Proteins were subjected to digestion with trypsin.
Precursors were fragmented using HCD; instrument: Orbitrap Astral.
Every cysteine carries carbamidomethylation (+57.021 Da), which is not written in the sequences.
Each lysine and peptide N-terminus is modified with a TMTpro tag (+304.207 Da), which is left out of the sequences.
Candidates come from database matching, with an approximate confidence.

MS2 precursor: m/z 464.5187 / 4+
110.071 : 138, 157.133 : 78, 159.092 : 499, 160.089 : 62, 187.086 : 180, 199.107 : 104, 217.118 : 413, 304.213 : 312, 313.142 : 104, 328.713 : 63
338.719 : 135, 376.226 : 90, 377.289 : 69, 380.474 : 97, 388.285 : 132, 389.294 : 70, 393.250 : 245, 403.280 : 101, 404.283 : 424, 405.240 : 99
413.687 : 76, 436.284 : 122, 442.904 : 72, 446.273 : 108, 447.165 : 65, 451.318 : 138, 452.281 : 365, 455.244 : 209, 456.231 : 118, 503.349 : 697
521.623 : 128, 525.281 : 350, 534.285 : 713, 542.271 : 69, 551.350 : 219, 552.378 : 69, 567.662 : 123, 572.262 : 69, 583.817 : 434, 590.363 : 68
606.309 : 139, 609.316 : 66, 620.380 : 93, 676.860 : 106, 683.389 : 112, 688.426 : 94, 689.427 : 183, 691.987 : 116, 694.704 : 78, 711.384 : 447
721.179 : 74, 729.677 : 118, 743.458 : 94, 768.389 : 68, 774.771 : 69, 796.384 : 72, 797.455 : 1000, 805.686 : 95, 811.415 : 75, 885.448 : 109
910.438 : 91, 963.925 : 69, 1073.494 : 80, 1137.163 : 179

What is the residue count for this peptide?
Length: 10 residues.

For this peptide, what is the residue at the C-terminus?
R = arginine.

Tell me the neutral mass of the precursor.
1854.046 Da, where the mass equals 4 times (m/z − 1.00728).

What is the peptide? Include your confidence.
{"VVWVEESDKR": 0.98}

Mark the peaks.
159.09 -> Imm-W | 304.21 -> y2^2 | 404.28 -> b1 | 405.24 -> y4^2 | 503.35 -> b2 | 525.28 -> y6-H2O^2 | 534.29 -> y6^2 | 583.82 -> y7^2 | 676.86 -> y8^2 | 689.43 -> b3

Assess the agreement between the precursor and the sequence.
Compared with the calculated m/z (464.5197), the error amounts to -2.1 ppm.

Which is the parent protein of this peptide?
ATP-dependent RNA helicase DDX3X (DDX3X, O00571), residues 419 to 428.

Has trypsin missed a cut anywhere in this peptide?
Missed cleavages: 1; C-terminal to K9.

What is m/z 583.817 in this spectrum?
The ion observed at m/z 583.817 is y7^2. It represents the last 7 residues (VEESDKR), charge 2+.